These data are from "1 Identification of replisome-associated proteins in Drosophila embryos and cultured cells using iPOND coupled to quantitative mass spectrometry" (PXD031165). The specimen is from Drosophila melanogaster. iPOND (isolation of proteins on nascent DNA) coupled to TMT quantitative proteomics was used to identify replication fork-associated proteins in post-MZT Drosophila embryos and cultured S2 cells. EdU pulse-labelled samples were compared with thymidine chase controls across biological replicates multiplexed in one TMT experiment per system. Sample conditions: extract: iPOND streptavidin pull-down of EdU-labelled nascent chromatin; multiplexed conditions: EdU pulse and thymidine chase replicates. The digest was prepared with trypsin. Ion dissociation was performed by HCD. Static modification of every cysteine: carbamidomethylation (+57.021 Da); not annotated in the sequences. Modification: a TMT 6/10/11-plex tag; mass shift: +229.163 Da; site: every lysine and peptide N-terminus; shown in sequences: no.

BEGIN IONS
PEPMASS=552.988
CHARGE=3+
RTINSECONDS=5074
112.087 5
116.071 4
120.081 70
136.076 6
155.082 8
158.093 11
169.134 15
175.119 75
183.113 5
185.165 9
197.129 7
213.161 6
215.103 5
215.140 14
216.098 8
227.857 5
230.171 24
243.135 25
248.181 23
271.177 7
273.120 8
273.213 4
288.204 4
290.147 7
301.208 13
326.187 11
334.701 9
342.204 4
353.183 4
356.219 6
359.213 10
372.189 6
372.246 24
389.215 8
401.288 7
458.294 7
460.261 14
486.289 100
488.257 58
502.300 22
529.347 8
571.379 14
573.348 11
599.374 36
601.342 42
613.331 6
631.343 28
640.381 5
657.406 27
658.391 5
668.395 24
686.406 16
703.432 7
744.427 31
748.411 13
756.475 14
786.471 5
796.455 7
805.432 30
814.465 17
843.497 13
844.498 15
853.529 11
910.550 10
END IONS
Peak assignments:
ion	m/z
imm(R-17)	112.087
y1-17	158.093
y1	175.119
internal VI-28	185.165
internal VI	213.161
internal VD	215.103
internal IE-28	215.140
internal SQ	216.098
cleaved tag	230.171
internal IE	243.135
y2-17	273.120
a1	273.213
y2	290.147
b1	301.208
internal VIE	342.204
internal IEL	356.219
y3-17	372.189
b2	372.246
y3	389.215
a3	458.294
b3	486.289
y4	502.300
a4	571.379
b4	599.374
y5-18	613.331
y5	631.343
b5-18	668.395
b5	686.406
y6	744.427
a6	786.471
b6-18	796.455
b6	814.465
y7	843.497
ID: AANLSQVIELVDR
Posterior probability: 99%
Modified residues: only the fixed ones
Molecular formula: C69[13C]4H126N19[15N]O23
Calculated mass: 1655.9409 Da
Matched intensity: 56%
Protein match: Nitrilase and fragile histidine triad fusion protein NitFhit (NitFhit, O76464)
Protein's organism: Drosophila melanogaster
Order taken from the database: none